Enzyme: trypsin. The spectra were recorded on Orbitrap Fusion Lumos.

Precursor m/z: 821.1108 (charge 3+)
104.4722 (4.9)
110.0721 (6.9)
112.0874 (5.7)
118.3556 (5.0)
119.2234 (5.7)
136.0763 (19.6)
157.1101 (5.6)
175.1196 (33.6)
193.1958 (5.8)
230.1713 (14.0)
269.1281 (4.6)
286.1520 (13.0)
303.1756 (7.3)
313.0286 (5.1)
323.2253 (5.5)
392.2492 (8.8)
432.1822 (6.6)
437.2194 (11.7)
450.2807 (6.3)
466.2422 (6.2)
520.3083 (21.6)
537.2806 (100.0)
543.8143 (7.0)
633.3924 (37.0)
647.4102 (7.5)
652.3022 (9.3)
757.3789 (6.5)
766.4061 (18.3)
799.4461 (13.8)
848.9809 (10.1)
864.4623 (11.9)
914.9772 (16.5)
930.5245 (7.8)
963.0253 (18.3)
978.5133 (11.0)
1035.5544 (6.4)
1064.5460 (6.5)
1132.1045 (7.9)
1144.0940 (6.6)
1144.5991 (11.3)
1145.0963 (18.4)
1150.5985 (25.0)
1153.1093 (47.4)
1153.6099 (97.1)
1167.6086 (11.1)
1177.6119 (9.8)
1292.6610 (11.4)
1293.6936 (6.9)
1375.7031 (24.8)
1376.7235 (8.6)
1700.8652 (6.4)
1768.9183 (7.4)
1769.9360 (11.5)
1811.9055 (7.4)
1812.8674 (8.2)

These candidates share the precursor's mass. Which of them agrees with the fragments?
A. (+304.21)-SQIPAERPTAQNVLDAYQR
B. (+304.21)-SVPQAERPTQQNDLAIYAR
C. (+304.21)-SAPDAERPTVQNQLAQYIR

Option: A; peptide: (+304.21)-SQIPAERPTAQNVLDAYQR.

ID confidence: confident, 99%
Annotated peaks: y1 (175.1196), y2 (303.1756), y3 (466.2422), y4 (537.2806), y5 (652.3022), y7 (864.4623), y8 (978.5133), y10 (1177.6119), y12 (1375.7031), y13(2+) (766.4061), y16(2+) (914.9772), y18(2+) (1035.5544), b1 (392.2492), b2 (520.3083), b3 (633.3924), b6 (930.5245), b7(2+) (543.8143), b12(2+) (799.4461), b13(2+) (848.9809), b15(2+) (963.0253), b18(2+) (1144.0940), y1-H2O (157.1101), y2-NH3 (286.1520), y16-NH3 (1811.9055), immonium R-NH3 (112.0874), immonium Y (136.0763), b18(2+) 13C (1144.5991), b18(2+) 13C2 (1145.0963)